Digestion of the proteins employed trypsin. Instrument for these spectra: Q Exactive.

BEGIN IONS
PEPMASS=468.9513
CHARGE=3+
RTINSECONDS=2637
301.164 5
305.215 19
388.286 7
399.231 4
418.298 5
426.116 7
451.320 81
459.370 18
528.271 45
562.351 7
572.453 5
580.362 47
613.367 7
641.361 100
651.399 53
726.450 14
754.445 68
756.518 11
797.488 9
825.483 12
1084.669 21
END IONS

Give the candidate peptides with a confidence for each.
RIEELLAEK[TMTpro]
Estimated confidence: secure, 99%
Other candidates: none close

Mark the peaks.
305.215: cleaved tag
399.231: b3
451.320: y1
562.351: y2-H2O
580.362: y2
613.367: a5
641.361: b5
651.399: y3
726.450: a6
754.445: b6
797.488: a7
825.483: b7

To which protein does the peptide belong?
NEDD8-activating enzyme E1 catalytic subunit (UBA3, Q8TBC4), residues 13 to 21.

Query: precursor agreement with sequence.
A theoretical m/z of 468.9509 puts the error at +0.9 ppm.